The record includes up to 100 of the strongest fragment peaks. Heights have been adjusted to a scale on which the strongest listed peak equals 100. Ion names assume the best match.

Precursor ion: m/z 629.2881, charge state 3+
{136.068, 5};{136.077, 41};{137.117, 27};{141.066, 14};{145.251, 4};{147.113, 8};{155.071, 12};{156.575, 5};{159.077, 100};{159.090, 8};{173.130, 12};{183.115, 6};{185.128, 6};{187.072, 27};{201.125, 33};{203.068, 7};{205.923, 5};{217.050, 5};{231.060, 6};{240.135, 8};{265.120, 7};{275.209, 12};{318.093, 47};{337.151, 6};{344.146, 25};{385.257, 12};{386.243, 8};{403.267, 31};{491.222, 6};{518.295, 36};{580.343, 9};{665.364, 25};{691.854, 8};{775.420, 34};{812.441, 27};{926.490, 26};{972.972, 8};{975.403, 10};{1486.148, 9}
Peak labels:
- y1 +K, 147.113
- y2 +K, 275.209
- y3 +Q, 403.267
- y4 +N[Deamidated], 518.295
- y5 +F, 665.364
- y11++, 691.854
- b2 +DA, 187.072
- y3-H2O, 385.257
- y3-NH3, 386.243
- a2, 159.077
- int SD, 203.068
- int DD, 231.060
- int SDD, 318.093
- int DDL, 344.146
Proposed sequence: DASDDLDDLNFFN[Deamidated]QKK, 98%
Formula: C81H120N20O32
Mass error: +2.5 ppm
Share of listed intensity explained: 51%
Cleavages seen: 7 of 15
Protein match: Eukaryotic translation initiation factor 2 subunit 2 (EIF2S2, P20042)
Position in protein: 65-80
Taxon: Homo sapiens
Measured neutral mass: 1884.842 Da
Residues the ladder does not order: D1-A2, S3-D5, L6-F11

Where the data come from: Sample from Homo sapiens. The sample: material: cultured colon cancer cells; method: Q Exactive LC-MS/MS. The proteins were cleaved with trypsin. Fragmentation type: HCD.